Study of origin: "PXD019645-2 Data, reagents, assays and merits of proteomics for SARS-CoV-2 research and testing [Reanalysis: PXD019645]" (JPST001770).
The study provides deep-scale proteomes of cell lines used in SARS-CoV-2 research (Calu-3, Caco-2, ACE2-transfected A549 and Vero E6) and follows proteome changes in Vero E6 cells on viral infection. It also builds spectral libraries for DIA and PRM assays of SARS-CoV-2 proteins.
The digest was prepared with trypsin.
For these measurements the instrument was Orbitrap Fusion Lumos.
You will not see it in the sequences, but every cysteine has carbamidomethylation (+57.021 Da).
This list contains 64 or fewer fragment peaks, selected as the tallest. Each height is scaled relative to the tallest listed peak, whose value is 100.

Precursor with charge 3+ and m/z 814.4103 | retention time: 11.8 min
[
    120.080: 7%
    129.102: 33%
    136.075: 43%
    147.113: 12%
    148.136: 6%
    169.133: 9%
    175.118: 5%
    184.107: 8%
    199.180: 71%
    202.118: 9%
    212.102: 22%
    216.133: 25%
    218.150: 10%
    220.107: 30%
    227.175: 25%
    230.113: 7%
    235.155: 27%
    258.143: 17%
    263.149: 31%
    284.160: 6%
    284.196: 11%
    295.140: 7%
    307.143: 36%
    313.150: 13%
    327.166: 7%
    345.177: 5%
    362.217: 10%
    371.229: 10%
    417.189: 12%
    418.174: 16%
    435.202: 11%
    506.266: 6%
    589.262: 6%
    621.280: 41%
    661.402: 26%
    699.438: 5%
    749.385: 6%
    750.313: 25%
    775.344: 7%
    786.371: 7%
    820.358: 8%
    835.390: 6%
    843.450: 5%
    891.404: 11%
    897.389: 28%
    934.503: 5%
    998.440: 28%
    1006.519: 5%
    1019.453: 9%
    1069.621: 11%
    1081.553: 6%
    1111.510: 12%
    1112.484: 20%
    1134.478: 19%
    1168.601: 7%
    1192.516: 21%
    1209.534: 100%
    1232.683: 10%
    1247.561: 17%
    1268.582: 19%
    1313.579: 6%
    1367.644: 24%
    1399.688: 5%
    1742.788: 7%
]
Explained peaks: 147.113 = y1+, 307.143 = y2+, 435.202 = y3+, 621.280 = y4+, 750.313 = y5+, 897.389 = y6+, 998.440 = y7+, 1112.484 = y8+, 1209.534 = y9+, 1742.788 = y14+, 227.175 = b2+, 371.229 = b4+, 699.438 = b7+, 1069.621 = b11+, 1232.683 = b12+, 129.102 = y1-H2O+, 417.189 = y3-H2O+, 418.174 = y3-NH3+, 1192.516 = y9-NH3+, 199.180 = a2+, 184.107 = internal-PN-CO, 212.102 = internal-PN, 216.133 = internal-SK, 258.143 = internal-LSG, 284.160 = internal-PVS, 295.140 = internal-PNT-H2O, 313.150 = internal-PNT, 345.177 = internal-SGLS, 589.262 = internal-PNTFE, 775.344 = internal-PNTFEW, 120.080 = imm F, 136.075 = imm Y
ID: LLSGLSKPVSSYPNTFEWQCK
ID confidence: firm, 99%
Alternatives: -
Formula: C111H169N27O33S; Monoisotopic mass: 2440.2097 Da; Explained intensity: 65%; Bond coverage: 13 of 20; Precursor neutral mass: 2440.209 Da